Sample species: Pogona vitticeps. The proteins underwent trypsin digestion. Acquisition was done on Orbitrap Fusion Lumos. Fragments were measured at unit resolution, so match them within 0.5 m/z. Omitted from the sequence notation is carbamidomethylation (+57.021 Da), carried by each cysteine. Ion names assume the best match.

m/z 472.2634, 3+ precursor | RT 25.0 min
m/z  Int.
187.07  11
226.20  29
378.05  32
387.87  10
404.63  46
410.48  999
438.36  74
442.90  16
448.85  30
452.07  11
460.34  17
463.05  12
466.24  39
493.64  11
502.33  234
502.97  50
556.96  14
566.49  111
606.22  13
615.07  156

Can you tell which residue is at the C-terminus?
Arginine, symbol R.

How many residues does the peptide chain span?
13 residues.

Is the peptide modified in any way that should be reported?
Modifications to report: none.

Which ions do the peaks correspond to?
y10+++	378.05
y11+++	410.48
y8++	438.36
y12+++	448.85
p-H2O+++	466.24
y9++	502.33
y10++	566.49
y11++	615.07

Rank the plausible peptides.
ADPKKTASRPTSR [almost certain]